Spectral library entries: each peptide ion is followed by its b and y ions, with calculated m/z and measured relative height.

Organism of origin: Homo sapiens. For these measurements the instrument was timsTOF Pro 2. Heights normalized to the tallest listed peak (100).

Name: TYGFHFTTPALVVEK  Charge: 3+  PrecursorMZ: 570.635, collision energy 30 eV
265.118(89) [b2+]
276.155(45) [y2+]
375.224(31) [y3+]
378.237(54) [y7++]
469.208(22) [b4+]
474.292(79) [y4+]
587.376(30) [y5+]
606.267(45) [b5+]
621.348(98) [y11++]
658.413(100) [y6+]
694.882(42) [y12++]
723.393(41) [y13++]
753.336(49) [b6+]
755.466(93) [y7+]
804.925(74) [y14++]
854.383(53) [b7+]
856.514(33) [y8+]
955.431(19) [b8+]
957.562(57) [y9+]
1104.630(57) [y10+]
1236.605(38) [b11+]

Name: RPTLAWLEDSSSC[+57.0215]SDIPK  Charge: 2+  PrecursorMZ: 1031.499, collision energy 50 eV
357.250(100) [y3+]
468.293(76) [b4+]
472.277(40) [y4+]
559.309(28) [y5+]
725.409(67) [b6+]
838.493(55) [b7+]
1082.563(56) [b9+]

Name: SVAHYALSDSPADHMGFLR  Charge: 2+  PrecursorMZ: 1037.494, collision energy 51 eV
558.267(65) [b5+]
629.304(100) [b6+]
742.388(94) [b7+]
760.392(19) [y6+]
875.419(7) [y7+]
946.456(49) [y8+]
1043.509(51) [y9+]
1130.541(61) [y10+]
1245.568(56) [y11+]
1332.600(62) [y12+]
1445.684(55) [y13+]
1679.785(52) [y15+]

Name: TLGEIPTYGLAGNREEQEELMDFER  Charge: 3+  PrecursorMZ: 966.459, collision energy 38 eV
272.160(51) [b3+]
401.203(23) [b4+]
451.230(46) [y3+]
514.287(93) [b5+]
611.340(41) [b6+]
810.381(51) [y6+]
875.451(13) [b8+]
926.910(43) [y15++]
1011.963(51) [y17++]
1093.495(62) [y18++]
1192.545(100) [y20++]
1249.087(64) [y21++]
1342.119(22) [y23++]

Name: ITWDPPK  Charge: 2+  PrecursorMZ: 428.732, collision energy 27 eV
244.166(70) [y2+]
341.218(100) [y3+]
456.245(38) [y4+]
642.325(36) [y5+]
743.372(59) [y6+]

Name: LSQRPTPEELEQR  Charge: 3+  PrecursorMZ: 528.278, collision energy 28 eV
303.178(31) [y2+]
432.220(29) [y3+]
450.725(100) [y7++]
545.304(19) [y4+]
674.347(37) [y5+]
683.383(42) [b6+]
691.855(43) [y11++]
735.371(35) [y12++]
803.389(73) [y6+]
900.442(37) [y7+]
909.479(30) [b8+]
1038.521(37) [b9+]
1098.543(24) [y9+]

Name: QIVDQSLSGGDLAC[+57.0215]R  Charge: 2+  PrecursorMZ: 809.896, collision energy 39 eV
335.150(32) [y2+]
341.218(47) [b3+]
406.187(23) [y3+]
456.245(37) [b4+]
584.304(48) [b5+]
691.319(25) [y6+]
748.341(28) [y7+]
835.373(100) [y8+]
948.457(52) [y9+]
1035.489(31) [y10+]
1100.522(68) [b11+]
1213.606(8) [b12+]
1278.574(19) [y12+]

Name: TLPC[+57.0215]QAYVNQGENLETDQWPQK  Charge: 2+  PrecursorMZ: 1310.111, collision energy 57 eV
372.224(73) [y3+]
558.303(100) [y4+]
600.281(67) [b5+]
671.318(86) [b6+]
686.362(71) [y5+]
801.389(79) [y6+]
834.381(20) [b7+]
902.437(85) [y7+]

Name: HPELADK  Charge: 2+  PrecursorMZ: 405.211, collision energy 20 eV
235.119(28) [b2+]
262.140(17) [y2+]
333.177(16) [y3+]
364.162(8) [b3+]
446.261(19) [y4+]
477.246(16) [b4+]
548.283(13) [b5+]
575.304(12) [y5+]
663.310(28) [b6+]
672.356(100) [y6+]

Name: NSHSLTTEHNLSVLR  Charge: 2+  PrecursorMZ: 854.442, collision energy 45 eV
288.203(91) [y2+]
387.271(72) [y3+]
426.173(87) [b4+]
474.303(8) [y4+]
539.257(68) [b5+]
587.388(87) [y5+]
640.305(76) [b6+]
701.430(96) [y6+]
741.353(52) [b7+]
838.489(100) [y7+]
967.532(85) [y8+]
1007.454(46) [b9+]
1068.580(31) [y9+]
1169.627(46) [y10+]
1282.711(9) [y11+]
1369.743(9) [y12+]

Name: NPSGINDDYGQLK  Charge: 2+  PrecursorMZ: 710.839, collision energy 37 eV
388.255(76) [y3+]
445.277(60) [y4+]
608.340(100) [y5+]
723.367(57) [y6+]
838.394(73) [y7+]
952.437(81) [y8+]
1065.521(58) [y9+]
1122.543(57) [y10+]

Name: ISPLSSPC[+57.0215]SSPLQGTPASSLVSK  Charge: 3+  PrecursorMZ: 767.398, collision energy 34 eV
498.292(34) [b5+]
537.793(76) [y11++]
585.324(40) [b6+]
788.451(100) [y8+]
842.408(35) [b8+]
858.435(75) [y17++]
929.440(32) [b9+]
946.520(56) [y10+]
1016.472(41) [b10+]
1050.536(78) [y21++]
1074.579(52) [y11+]
1226.609(44) [b12+]
1284.716(45) [y13+]

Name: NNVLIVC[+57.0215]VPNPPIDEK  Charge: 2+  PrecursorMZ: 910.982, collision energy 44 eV
328.162(100) [b3+]
391.182(67) [y3+]
441.246(58) [b4+]
554.330(58) [b5+]
601.319(45) [y5+]
698.372(98) [y6+]
812.415(57) [y7+]
813.429(63) [b7+]
909.468(81) [y8+]
912.497(43) [b8+]
1008.536(41) [y9+]
1123.593(77) [b10+]
1168.567(99) [y10+]
1267.635(45) [y11+]
1380.719(53) [y12+]
1493.803(19) [y13+]

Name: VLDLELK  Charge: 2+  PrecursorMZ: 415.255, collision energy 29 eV
260.197(28) [y2+]
328.187(6) [b3+]
389.239(33) [y3+]
502.324(28) [y4+]
617.350(100) [y5+]
730.435(42) [y6+]